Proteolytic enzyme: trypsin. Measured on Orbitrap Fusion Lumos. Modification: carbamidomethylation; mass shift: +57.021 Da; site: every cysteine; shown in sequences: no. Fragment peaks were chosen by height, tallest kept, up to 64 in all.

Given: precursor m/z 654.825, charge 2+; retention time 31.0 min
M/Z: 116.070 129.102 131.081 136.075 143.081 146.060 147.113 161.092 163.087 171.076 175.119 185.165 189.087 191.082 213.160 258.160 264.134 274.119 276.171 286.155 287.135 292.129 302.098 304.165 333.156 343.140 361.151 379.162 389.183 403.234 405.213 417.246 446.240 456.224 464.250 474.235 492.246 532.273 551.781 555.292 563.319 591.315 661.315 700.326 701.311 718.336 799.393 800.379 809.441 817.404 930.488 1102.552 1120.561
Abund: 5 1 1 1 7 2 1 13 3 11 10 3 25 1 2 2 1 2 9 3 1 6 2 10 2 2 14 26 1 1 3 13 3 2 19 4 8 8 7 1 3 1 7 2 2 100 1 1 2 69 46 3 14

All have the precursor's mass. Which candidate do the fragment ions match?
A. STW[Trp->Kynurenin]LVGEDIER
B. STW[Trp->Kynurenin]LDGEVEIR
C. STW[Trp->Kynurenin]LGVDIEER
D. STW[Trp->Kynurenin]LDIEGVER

A, which is STW[Trp->Kynurenin]LVGEDIER. b and y ions matched: 13 for A, 8 for B, 9 for C and 9 for D.

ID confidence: 90%
Fragment matches: 718.336 -> y6, 817.404 -> y7, 930.488 -> y8, 379.162 -> b3, 189.087 -> b2, 464.250 -> a4, 361.151 -> b3-H2O, 1120.561 -> y9, 161.092 -> a2, 417.246 -> y3, 171.076 -> b2-H2O, 175.119 -> y1, 304.165 -> y2, 532.273 -> y4, 492.246 -> b4, 661.315 -> y5, 551.781 -> y9-H2O++, 292.129 -> internal-TW[Trp->Kynurenin], 474.235 -> b4-H2O, 185.165 -> internal-LV-CO, 1102.552 -> y9-H2O, 563.319 -> a5, 405.213 -> internal-TW[Trp->Kynurenin]L, 213.160 -> internal-LV, 701.311 -> y6-NH3, 274.119 -> internal-TW[Trp->Kynurenin]-H2O, 302.098 -> internal-GED, 700.326 -> y6-H2O, 287.135 -> y2-NH3, 799.393 -> y7-H2O, 800.379 -> y7-NH3, 403.234 -> internal-W[Trp->Kynurenin]LV, 264.134 -> internal-TW[Trp->Kynurenin]-CO, 591.315 -> b5